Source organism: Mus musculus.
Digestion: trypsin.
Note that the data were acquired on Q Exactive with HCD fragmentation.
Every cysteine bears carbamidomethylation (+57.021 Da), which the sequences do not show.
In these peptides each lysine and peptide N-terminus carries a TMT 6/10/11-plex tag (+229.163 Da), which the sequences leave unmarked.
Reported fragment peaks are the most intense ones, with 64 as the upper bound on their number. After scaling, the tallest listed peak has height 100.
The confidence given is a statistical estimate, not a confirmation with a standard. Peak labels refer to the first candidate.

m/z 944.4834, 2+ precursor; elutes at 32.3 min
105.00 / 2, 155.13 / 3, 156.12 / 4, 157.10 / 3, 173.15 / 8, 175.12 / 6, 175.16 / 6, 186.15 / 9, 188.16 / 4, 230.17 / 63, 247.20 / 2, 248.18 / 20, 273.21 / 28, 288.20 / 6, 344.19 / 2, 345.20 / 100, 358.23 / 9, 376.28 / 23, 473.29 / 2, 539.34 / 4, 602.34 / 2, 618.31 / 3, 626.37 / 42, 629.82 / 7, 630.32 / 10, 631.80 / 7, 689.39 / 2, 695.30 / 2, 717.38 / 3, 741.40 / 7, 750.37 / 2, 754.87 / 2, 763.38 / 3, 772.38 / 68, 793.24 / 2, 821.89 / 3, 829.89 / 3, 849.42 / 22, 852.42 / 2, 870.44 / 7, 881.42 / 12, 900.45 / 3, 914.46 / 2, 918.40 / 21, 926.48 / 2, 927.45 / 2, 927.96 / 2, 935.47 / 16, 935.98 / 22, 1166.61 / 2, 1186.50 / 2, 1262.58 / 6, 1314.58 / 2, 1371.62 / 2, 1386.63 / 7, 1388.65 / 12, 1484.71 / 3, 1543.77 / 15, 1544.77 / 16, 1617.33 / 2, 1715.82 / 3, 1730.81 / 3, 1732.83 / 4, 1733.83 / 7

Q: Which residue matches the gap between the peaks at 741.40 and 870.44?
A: Gap 129.04: glutamate (E), residue mass 129.04.

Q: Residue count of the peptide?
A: A total of 12 residues.

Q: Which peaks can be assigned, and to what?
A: 376.28 = y1 | 539.34 = y2 | 626.37 = y3 | 741.40 = y4 | 870.44 = y5 | 629.82 = y8^2+ | 1543.77 = y11 | 772.38 = y11^2+ | 345.20 = b1 | 630.32 = b4 | 1262.58 = b9 | 631.80 = b9^2+ | 852.42 = y5-H2O | 763.38 = y11-H2O^2+ | 473.29 = a3 | 602.34 = a4 | 935.47 = prec-H2O^2+ | 157.10 = int. GV | 230.17 = cleaved tag | 935.98 = prec-H2O^2+ isotope | 1544.77 = y11 isotope

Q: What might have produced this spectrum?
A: DGVEMTREDSYK
Match probability: 99%
Close rivals: none